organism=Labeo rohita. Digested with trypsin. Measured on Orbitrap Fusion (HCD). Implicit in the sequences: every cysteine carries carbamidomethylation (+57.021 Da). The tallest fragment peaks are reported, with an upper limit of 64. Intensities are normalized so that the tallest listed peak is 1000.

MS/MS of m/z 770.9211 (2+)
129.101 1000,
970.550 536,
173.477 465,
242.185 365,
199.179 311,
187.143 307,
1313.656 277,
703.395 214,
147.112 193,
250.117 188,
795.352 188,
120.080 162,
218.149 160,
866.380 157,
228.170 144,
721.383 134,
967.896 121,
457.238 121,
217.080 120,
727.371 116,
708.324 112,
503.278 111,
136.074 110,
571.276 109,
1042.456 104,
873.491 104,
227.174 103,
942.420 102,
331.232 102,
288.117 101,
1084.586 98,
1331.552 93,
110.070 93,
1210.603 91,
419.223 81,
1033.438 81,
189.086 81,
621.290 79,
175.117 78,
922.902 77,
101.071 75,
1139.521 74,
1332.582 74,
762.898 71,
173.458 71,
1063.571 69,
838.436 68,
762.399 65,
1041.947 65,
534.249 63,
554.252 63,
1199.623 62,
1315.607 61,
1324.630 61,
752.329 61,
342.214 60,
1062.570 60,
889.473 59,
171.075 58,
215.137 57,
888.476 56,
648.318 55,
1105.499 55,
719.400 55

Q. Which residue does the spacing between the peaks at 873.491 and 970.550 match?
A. The gap comes to 97.059. The residue that fits is proline (P), residue mass 97.053.

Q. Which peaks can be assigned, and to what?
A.
147.112,y1+
218.149,y2+
331.232,y3+
503.278,y5+
703.395,y7+
873.491,y9+
970.550,y10+
1084.586,y11+
1199.623,y12+
1313.656,y13+
721.383,y14++
228.170,b2+
342.214,b3+
457.238,b4+
571.276,b5+
838.436,b8+
1210.603,b12+
129.101,y1-H2O+
554.252,b5-NH3+
708.324,b7-NH3+
762.399,parent-NH3++
762.898,parent-NH3++ M+1

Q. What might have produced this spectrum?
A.
* VKNDNPGISIGDIAK | confident, 99%